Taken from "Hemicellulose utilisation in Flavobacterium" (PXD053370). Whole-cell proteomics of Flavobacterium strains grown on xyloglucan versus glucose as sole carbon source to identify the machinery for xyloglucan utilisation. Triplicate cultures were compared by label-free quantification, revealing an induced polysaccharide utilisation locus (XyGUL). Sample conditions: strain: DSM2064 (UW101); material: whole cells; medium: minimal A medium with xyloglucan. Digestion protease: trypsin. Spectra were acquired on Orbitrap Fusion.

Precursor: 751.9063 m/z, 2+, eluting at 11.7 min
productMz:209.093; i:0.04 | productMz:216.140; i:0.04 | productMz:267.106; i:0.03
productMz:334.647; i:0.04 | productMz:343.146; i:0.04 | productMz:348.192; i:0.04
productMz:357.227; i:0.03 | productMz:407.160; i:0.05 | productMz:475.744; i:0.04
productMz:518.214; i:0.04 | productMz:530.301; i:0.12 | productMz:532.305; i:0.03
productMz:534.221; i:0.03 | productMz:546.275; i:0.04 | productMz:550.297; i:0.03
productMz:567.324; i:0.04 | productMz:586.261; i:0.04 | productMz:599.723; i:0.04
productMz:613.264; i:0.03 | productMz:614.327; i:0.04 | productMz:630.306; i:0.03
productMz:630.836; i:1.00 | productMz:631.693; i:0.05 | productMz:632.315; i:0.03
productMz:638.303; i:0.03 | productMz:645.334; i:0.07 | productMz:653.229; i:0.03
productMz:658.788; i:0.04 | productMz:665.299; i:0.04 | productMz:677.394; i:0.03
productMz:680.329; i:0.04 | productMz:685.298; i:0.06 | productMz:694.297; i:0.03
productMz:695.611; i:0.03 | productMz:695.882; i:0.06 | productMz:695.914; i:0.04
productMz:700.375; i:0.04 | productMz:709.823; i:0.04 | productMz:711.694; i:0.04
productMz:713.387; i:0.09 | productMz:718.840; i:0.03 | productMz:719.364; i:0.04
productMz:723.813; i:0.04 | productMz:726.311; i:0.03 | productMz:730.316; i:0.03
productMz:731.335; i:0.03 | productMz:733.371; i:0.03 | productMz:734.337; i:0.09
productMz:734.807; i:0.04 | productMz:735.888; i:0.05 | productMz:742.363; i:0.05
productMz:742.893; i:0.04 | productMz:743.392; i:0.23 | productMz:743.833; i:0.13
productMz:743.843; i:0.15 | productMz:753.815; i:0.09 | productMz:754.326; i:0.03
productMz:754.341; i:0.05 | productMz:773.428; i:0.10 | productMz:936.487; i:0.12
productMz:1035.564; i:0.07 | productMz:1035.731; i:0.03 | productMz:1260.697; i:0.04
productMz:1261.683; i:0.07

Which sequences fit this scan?
1) NKPQVYKDQNLR (confident, 99%)

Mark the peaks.
ion	m/z
y(4)	530.301
b(5)-NH3	550.297
b(5)	567.324
y(10)^2	630.836
y(5)	645.334
prec-H2O^2	742.893
prec-NH3^2	743.392
y(6)	773.428
y(7)	936.487
y(8)	1035.564

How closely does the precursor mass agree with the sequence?
The calculated m/z comes out at 751.9073, for an error of -1.4 ppm.